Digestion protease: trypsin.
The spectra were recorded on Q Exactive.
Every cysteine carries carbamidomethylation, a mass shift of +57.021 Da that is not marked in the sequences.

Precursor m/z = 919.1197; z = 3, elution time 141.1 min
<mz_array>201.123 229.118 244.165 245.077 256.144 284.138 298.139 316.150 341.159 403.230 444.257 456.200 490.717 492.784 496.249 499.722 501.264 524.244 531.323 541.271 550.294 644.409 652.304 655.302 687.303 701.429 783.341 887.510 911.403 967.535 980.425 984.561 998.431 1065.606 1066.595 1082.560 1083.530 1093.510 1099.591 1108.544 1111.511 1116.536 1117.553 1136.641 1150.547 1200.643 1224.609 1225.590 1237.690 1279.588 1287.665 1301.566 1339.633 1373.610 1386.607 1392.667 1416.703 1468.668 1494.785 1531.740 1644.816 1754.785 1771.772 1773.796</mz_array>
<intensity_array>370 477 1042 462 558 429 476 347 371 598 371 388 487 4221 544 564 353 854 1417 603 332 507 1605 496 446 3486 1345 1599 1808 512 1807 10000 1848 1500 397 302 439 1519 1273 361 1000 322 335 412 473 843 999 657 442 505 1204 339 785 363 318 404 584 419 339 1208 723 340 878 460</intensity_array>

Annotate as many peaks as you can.
403.230	y3
531.323	y4
644.409	y5
701.429	y6
887.510	y7
444.257	y7++
984.561	y8
492.784	y8++
1099.591	y9
550.294	y9++
1200.643	y10
1287.665	y11
1416.703	y12
1531.740	y13
1644.816	y14
1116.536	y19++
316.150	b3
524.244	b5
652.304	b6
783.341	b7
911.403	b8
456.200	b8++
998.431	b9
499.722	b9++
1111.511	b10
1224.609	b11
1339.633	b12
1468.668	b13
1771.772	b16
967.535	y8-NH3
1082.560	y9-NH3
298.139	b3-H2O
980.425	b9-H2O
490.717	b9-H2O++
1093.510	b10-H2O
496.249	a5
201.123	int SI
229.118	int LD
245.077	int DE
256.144	int PW-CO
284.138	int PW
341.159	int PWG

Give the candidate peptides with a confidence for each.
DSIAHQMQSILDESTDPWGIKVER
Confidence: confident

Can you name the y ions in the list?
y3, y4, y5, y6, y7, y8, y9, y10, y11, y12, y13, y14 and y19.